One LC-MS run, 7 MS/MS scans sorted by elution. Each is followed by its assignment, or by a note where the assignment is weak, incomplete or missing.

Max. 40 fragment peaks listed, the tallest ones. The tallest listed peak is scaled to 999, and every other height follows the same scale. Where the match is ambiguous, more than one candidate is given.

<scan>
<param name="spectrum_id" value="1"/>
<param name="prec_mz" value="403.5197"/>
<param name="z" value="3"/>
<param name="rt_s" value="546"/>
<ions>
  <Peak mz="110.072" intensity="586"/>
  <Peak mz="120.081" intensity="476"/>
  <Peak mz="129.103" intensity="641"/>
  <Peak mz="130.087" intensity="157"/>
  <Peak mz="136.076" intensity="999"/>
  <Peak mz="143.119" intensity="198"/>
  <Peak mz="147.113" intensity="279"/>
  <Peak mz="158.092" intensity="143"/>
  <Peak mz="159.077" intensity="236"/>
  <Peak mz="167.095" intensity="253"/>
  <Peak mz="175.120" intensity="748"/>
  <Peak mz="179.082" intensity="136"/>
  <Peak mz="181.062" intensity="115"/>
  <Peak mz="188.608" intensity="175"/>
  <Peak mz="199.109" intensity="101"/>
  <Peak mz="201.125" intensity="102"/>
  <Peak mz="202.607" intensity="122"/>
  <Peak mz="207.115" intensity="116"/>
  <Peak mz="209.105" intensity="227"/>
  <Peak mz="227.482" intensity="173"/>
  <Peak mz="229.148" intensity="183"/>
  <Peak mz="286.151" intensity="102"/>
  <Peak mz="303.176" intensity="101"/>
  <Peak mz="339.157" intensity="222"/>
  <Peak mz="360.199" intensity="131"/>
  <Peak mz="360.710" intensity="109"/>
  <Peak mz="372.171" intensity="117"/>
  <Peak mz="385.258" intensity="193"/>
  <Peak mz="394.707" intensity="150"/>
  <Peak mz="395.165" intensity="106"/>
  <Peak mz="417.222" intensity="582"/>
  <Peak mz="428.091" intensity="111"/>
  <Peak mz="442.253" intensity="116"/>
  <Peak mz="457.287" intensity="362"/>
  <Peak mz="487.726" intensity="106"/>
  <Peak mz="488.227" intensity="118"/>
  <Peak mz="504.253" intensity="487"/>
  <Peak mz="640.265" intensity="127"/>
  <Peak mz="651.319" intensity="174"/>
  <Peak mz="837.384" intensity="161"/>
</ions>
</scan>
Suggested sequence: YAHE[Carbamidomethyl]FSGGQR, 85%
Calculated mass: 1207.5370 Da
What each peak is:
110.072  imm H
120.081  imm F
136.076  imm Y
158.092  y1-NH3
175.120  y1
207.115  a2
209.105  int AH
286.151  y2-NH3
303.176  y2
360.199  y3
372.171  b3
395.165  int AHE[Carbamidomethyl]
417.222  y4
487.726  y8(2+)
488.227  y8(2+)+i
504.253  y5
651.319  y6
837.384  y7

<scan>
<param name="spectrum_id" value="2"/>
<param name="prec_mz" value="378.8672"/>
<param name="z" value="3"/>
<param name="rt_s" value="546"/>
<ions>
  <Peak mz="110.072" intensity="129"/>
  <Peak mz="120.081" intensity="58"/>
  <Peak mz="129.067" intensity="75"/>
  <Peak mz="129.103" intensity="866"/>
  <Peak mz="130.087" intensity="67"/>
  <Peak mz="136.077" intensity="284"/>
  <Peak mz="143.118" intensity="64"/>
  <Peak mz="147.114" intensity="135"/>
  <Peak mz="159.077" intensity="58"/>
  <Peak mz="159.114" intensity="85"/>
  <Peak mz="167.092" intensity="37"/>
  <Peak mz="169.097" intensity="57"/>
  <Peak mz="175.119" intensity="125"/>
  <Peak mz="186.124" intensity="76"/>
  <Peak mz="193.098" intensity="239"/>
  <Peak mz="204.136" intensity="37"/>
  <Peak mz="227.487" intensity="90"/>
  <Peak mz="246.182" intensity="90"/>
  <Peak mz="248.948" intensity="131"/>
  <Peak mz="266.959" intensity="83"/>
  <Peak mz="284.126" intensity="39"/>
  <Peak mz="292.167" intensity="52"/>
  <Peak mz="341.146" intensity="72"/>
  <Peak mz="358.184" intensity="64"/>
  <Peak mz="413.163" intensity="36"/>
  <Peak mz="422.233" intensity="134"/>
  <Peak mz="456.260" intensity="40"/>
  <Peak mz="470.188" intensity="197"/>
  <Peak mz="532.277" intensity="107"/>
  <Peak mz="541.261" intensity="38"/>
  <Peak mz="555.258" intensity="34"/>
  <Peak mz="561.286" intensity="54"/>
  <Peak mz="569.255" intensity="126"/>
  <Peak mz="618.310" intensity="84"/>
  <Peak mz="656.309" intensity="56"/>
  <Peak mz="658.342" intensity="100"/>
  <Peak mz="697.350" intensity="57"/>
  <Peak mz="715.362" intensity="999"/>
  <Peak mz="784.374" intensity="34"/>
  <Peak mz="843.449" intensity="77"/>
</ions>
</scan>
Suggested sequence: AGYKPGE[Carbamidomethyl]EVK, 35%; alternatively AGYKPGEE[Carbamidomethyl]VK, 35%
What each peak is for the first candidate:
129.067  b2
129.103  y1-H2O
130.087  y1-NH3
136.077  imm Y
147.114  y1
246.182  y2
292.167  int YK
341.146  int PGE[Carbamidomethyl]
358.184  y6(2+)
422.233  y7(2+)
470.188  int PGE[Carbamidomethyl]E
532.277  y9(2+)
561.286  y4
569.255  int PGE[Carbamidomethyl]EV
618.310  y5
697.350  y6-H2O
715.362  y6
843.449  y7

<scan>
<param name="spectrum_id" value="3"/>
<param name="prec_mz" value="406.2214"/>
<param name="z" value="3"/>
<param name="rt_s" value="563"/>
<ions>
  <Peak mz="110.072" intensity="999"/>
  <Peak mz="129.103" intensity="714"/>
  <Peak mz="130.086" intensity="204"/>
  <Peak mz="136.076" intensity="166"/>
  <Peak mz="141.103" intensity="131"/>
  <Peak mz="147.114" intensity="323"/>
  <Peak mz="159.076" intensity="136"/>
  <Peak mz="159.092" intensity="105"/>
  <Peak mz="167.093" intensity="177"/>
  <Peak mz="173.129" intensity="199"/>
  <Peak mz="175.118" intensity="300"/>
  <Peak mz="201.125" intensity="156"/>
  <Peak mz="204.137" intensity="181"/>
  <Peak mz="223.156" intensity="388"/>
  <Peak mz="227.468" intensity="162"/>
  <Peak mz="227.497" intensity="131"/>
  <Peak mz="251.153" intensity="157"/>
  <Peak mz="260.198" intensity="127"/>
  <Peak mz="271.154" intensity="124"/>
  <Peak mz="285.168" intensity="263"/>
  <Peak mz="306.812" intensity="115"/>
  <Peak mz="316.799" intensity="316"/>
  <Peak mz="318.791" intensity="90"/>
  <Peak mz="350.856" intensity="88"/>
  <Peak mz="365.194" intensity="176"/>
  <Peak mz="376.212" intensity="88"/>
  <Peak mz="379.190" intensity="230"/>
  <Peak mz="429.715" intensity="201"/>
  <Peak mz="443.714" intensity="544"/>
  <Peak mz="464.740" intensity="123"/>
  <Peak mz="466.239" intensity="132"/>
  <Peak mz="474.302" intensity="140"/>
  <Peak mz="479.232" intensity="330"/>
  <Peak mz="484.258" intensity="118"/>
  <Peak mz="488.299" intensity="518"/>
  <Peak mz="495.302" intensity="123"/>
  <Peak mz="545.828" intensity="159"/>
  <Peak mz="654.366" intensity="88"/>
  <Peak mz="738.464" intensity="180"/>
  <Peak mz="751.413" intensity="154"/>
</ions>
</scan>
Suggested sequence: HINTPH[Carbamidomethyl]EALK, 60%; alternatively HINTPHE[Carbamidomethyl]ALK, 15%
What each peak is for the first candidate:
110.072  imm H
129.103  y1-H2O
130.086  y1-NH3
147.114  y1
223.156  a2
251.153  b2
260.198  y2
365.194  b3
376.212  y6(2+)
379.190  b6(2+)
443.714  b7(2+)
466.239  b4
479.232  b8(2+)
654.366  y5
751.413  y6

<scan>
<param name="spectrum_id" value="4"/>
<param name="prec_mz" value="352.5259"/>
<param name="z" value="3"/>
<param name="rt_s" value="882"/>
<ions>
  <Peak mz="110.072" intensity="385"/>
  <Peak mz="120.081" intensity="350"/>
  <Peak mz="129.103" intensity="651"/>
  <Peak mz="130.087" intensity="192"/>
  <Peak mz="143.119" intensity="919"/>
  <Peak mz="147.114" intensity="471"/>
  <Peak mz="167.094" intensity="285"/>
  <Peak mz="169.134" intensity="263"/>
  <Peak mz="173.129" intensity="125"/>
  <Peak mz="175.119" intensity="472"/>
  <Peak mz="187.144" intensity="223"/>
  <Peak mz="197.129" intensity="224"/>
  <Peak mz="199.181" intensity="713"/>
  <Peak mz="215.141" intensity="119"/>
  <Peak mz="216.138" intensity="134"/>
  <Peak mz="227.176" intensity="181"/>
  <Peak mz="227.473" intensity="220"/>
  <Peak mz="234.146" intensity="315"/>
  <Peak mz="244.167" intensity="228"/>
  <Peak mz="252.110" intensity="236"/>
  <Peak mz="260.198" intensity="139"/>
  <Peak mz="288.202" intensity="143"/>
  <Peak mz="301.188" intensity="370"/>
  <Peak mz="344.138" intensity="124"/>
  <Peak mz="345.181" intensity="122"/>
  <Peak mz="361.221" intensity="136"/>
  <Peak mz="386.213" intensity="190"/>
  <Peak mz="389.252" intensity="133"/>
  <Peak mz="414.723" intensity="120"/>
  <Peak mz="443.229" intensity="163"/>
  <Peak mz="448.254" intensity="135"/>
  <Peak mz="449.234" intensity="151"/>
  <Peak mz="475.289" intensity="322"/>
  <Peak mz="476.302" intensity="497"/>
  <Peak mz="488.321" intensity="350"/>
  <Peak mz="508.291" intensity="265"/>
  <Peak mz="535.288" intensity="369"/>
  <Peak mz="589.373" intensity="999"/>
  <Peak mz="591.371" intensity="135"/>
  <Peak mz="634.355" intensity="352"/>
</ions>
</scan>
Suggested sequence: [Carbamidomethyl]-LGGHVSFGPK, 65%; alternatively LGGH[Carbamidomethyl]VSFGPK, 5%
What each peak is for the first candidate:
110.072  imm H
120.081  imm F
129.103  y1-H2O
130.087  y1-NH3
143.119  a1
147.114  y1
244.167  y2
252.110  int GGH
301.188  y3
386.213  y7(2+)
414.723  y8(2+)
443.229  y9(2+)
448.254  y4
535.288  y5
634.355  y6

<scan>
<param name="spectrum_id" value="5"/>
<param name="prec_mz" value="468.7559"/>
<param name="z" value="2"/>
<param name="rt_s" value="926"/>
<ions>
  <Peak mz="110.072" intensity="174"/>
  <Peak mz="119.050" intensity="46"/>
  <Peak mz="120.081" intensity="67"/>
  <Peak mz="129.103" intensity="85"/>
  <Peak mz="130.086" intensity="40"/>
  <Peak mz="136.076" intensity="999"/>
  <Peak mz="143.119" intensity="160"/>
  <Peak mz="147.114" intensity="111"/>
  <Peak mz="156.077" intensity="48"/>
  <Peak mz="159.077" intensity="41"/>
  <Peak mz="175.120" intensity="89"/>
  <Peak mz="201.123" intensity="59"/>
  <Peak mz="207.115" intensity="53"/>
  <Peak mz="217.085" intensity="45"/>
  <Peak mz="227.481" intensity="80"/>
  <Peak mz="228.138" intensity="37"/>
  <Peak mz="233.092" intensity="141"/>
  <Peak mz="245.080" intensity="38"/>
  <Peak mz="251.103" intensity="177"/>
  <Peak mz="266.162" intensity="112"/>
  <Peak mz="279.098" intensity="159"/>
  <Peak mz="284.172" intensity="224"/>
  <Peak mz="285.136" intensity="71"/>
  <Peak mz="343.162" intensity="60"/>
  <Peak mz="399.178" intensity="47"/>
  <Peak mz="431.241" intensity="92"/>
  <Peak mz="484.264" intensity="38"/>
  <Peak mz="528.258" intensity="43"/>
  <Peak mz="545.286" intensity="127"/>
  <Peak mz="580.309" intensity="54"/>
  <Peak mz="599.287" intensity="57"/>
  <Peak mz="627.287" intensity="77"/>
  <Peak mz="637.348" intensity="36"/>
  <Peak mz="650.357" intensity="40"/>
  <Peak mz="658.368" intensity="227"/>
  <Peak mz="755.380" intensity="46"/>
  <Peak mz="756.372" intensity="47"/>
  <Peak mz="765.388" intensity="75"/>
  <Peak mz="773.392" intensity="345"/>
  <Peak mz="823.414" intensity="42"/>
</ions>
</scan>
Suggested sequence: LE[Carbamidomethyl]EYVVK, 30%; alternatively [Carbamidomethyl]-LEEYVVK, 20%
What each peak is for the first candidate:
129.103  y1-H2O
130.086  y1-NH3
136.076  imm Y
147.114  y1
637.348  y5
823.414  y6

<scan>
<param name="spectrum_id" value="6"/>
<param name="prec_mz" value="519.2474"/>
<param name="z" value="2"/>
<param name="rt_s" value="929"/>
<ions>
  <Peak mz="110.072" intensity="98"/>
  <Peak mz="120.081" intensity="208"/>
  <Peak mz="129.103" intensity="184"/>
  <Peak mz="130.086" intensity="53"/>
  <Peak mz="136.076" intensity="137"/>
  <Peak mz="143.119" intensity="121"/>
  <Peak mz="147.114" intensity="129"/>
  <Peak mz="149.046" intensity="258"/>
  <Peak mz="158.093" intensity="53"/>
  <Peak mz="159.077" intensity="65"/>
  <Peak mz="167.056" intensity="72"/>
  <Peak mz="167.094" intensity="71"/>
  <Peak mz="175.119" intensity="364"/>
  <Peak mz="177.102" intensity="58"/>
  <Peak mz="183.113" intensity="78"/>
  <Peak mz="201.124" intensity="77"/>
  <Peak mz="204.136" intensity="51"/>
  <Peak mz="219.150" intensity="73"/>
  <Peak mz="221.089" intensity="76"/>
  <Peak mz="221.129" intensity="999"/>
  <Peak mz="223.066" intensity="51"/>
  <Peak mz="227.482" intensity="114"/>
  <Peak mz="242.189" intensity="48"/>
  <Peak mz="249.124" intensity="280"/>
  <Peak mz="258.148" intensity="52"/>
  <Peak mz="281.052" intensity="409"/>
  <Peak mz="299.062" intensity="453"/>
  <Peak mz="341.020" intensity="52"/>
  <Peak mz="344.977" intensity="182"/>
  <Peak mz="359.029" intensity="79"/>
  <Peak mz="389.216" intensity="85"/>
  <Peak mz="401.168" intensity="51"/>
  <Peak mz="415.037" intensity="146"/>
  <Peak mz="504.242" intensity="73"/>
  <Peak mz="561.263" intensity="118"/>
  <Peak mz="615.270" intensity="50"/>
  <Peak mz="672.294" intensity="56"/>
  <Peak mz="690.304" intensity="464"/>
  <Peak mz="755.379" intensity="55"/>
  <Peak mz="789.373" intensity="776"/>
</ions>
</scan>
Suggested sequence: TFVED[Carbamidomethyl]VDR, 45%; alternatively TFVE[Carbamidomethyl]DVDR, 25%
What each peak is for the first candidate:
120.081  imm F
158.093  y1-NH3
175.119  y1
221.129  a2
249.124  b2
389.216  y3
401.168  int VED[Carbamidomethyl]
561.263  y4
672.294  y5-H2O
690.304  y5
789.373  y6

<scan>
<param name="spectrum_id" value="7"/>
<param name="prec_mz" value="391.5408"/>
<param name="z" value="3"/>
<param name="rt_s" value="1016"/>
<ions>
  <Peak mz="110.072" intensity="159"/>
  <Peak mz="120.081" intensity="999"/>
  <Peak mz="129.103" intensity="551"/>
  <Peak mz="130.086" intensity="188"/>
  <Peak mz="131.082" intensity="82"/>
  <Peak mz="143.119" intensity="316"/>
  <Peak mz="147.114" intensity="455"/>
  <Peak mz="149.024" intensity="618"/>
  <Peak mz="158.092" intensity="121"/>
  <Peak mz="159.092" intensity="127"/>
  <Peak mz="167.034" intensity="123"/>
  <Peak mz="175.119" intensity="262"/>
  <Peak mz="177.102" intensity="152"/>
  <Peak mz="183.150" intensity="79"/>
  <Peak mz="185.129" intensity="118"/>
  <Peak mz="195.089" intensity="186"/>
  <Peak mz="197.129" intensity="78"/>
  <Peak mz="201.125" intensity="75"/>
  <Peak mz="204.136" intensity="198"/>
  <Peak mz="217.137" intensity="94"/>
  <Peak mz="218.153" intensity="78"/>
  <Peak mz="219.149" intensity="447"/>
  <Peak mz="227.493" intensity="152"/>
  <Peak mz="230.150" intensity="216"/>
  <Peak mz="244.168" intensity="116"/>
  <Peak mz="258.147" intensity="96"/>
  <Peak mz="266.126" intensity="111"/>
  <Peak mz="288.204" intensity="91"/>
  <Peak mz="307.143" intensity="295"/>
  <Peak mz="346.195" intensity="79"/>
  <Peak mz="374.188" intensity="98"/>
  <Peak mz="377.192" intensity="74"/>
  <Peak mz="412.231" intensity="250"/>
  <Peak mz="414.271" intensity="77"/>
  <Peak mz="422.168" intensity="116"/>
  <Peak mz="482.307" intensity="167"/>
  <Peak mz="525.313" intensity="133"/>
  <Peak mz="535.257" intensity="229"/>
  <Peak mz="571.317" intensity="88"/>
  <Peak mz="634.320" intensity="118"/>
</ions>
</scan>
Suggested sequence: [Carbamidomethyl]-TVENFLGHAK, 60%; alternatively TVE[Carbamidomethyl]NFLGHAK, 10%
What each peak is for the first candidate:
110.072  imm H
120.081  imm F
129.103  y1-H2O
130.086  y1-NH3
131.082  a1
147.114  y1
201.125  y2-NH3
218.153  y2
230.150  a2
258.147  b2
266.126  int GHA
412.231  y4
525.313  y5

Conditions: Protease used: trypsin. Mass spectrometer Q Exactive HF, fragmentation HCD.